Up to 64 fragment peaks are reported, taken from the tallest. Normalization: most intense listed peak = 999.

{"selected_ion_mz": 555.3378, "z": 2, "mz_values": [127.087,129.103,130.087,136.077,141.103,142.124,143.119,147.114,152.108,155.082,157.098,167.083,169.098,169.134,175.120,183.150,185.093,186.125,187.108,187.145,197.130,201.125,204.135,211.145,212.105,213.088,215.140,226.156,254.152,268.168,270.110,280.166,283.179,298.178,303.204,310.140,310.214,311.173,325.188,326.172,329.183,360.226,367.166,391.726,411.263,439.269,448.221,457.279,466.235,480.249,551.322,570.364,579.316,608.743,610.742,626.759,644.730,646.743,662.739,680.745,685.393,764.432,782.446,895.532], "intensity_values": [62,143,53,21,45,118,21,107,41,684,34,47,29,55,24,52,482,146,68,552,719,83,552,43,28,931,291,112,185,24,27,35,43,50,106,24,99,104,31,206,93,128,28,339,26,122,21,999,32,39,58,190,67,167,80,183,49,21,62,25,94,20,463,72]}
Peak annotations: 127.087 (int PG-28) | 129.103 (y1-18) | 130.087 (y1-17) | 147.114 (y1) | 155.082 (int PG) | 157.098 (int GV) | 183.150 (int LP-28) | 185.093 (int PD-28) | 186.125 (y2-18) | 187.108 (y2-17) | 187.145 (a2) | 197.130 (b2-18) | 204.135 (y2) | 211.145 (int LP) | 213.088 (int PD) | 215.140 (b2) | 254.152 (int PGV) | 268.168 (int IPG) | 303.204 (y3) | 310.214 (b3-18) | 311.173 (int PGVG) | 326.172 (int LPD) | 360.226 (y4) | 391.726 (y8(2+)) | 457.279 (y5) | 480.249 (int PDIPG) | 570.364 (y6) | 579.316 (int PDIPGV) | 685.393 (y7) | 764.432 (y8-18) | 782.446 (y8) | 895.532 (y9)
Ranking:
1. ITLPDIPGVGK (0.99)
Modifications: none
Error: +10.7 ppm
Explained intensity: 82%
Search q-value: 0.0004

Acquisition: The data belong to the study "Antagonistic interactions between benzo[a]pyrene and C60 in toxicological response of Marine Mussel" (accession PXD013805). Material from Mytilus galloprovincialis was analysed. Experimental condition: material: digestive gland. For digestion, trypsin was used. Spectra were acquired on LTQ Orbitrap Velos.